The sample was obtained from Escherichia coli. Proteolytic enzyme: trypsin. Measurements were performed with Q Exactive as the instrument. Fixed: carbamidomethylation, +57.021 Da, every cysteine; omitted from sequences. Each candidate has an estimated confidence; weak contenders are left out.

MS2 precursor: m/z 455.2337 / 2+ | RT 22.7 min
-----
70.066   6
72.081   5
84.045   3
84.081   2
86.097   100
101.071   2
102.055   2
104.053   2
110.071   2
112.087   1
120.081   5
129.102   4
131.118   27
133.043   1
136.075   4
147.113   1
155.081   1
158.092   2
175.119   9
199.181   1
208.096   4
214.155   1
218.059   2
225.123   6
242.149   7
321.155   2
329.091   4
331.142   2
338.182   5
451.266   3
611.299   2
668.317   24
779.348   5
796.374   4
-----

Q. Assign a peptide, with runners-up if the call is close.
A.
  LQGCLYR	99%

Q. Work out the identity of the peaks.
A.
m/z 84.045: Q-NH3 immonium
m/z 86.097: L/I immonium
m/z 101.071: Q immonium
m/z 112.087: R-NH3 immonium
m/z 133.043: C(cam) immonium
m/z 136.075: Y immonium
m/z 158.092: y1-NH3
m/z 175.119: y1
m/z 214.155: a2
m/z 218.059: GC internal
m/z 225.123: b2-NH3
m/z 242.149: b2
m/z 321.155: y2-NH3
m/z 331.142: GCL internal
m/z 338.182: y2
m/z 451.266: y3
m/z 611.299: y4
m/z 668.317: y5
m/z 779.348: y6-NH3
m/z 796.374: y6